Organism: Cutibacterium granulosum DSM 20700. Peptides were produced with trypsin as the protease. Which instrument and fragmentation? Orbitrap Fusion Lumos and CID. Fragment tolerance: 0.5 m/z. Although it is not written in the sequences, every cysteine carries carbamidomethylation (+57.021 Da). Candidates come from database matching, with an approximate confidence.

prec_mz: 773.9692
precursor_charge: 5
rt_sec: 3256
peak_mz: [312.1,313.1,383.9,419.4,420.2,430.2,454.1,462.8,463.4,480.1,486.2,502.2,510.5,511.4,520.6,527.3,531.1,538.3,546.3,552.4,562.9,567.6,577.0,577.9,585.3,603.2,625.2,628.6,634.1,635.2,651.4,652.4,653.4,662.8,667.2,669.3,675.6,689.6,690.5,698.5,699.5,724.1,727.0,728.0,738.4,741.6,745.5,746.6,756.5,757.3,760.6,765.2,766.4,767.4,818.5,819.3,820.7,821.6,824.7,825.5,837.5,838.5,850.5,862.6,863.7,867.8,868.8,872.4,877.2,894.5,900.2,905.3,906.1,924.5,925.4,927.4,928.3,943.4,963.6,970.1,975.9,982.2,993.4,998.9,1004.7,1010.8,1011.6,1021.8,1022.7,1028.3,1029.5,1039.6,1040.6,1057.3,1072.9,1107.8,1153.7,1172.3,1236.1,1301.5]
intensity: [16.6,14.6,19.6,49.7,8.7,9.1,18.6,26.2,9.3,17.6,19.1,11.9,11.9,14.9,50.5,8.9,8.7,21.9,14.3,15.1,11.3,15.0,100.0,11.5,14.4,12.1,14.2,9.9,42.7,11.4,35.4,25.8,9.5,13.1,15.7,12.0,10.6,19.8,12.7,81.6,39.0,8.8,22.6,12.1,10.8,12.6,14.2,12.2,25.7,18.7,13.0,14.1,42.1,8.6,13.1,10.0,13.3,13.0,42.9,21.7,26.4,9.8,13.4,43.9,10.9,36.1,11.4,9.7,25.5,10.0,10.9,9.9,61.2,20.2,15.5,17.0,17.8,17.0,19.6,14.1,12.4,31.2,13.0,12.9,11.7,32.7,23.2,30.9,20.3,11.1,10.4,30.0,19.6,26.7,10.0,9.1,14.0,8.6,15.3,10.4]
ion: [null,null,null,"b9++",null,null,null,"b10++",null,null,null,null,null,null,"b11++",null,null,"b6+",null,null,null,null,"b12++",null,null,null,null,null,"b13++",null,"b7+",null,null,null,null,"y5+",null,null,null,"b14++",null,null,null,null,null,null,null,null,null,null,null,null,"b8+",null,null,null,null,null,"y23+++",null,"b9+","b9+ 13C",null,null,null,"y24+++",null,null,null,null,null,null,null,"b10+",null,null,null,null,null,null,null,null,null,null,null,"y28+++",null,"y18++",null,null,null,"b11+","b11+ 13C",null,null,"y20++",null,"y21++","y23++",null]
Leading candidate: VGRPGAIDASDLNEGAETAGMTLTSTHNLDSDWQAHK, 0.99
Modified residues: none | Calculated mass: 3864.7973 Da | Matched intensity: 38% | Protein's organism: Cutibacterium granulosum | Precursor neutral mass: 3864.810 Da | Residues whose order the peaks leave open: V1-A6, G15-A16, T18-A19, G20-D32, W33-K37